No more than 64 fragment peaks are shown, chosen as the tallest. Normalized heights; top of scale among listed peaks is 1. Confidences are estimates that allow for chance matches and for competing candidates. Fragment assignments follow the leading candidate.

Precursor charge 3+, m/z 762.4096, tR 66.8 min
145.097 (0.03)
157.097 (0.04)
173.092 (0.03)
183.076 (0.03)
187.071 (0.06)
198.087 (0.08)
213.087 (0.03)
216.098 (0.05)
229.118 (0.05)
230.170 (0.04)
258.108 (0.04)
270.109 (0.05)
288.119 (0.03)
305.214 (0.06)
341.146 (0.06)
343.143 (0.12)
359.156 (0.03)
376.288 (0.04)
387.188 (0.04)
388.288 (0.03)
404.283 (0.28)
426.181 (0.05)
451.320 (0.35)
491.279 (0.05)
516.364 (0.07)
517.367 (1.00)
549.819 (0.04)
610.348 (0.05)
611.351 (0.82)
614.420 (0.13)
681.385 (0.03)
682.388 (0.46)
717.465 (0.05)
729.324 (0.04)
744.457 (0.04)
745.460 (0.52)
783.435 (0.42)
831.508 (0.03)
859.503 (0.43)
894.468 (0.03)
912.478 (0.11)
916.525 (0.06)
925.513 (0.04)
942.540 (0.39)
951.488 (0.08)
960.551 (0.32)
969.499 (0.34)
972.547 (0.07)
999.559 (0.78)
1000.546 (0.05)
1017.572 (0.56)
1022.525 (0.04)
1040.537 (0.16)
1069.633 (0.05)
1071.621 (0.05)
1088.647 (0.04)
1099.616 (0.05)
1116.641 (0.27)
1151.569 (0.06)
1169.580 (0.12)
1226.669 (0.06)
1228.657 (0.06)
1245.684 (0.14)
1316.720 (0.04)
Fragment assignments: b(2) at 517.367, y(2) at 611.351, b(7)-H2O at 999.559, b(7) at 1017.572, b(4) at 745.460, y(3) at 682.388, b(5) at 859.503, y(4) at 783.435, b(6)-H2O at 942.540, y(1) at 451.320, y(6) at 969.499, b(6) at 960.551, b(1) at 404.283, b(8) at 1116.641, y(7) at 1040.537, b(9) at 1245.684, b(3) at 614.420, y(8) at 1169.580, internal-PMN at 343.143, y(5) at 912.478, y(6)-H2O at 951.488, internal-NT-H2O at 198.087, internal-GE at 187.071, intact tag at 305.214, y(8)-H2O at 1151.569, b(9)-NH3 at 1228.657, b(7)-NH3 at 1000.546, b(8)-NH3 at 1099.616, internal-GET-H2O at 270.109, internal-NT at 216.098, internal-VE at 229.118, a(4) at 717.465, a(8) at 1088.647, a(1) at 376.288, internal-EAG at 258.108, y(7)-H2O at 1022.525, b(10) at 1316.720, internal-GV at 157.097, internal-TGVE at 387.188, y(5)-H2O at 894.468, internal-TA-CO at 145.097, internal-GET at 288.119, internal-AGET at 359.156, a(5) at 831.508, internal-TA at 173.092
Sequence: [TMTpro]-VLPMNTGVEAGETAC[Carbamidomethyl]K[TMTpro] (near certain, 99%)
Backbone bonds with an ion: 15 of 15
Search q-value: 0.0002
Order taken from the database: none

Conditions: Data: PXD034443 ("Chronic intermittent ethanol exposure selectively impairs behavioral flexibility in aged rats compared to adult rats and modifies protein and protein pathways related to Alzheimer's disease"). This sample is of Rattus norvegicus origin. The protease used was trypsin. Instrument = Q Exactive HF.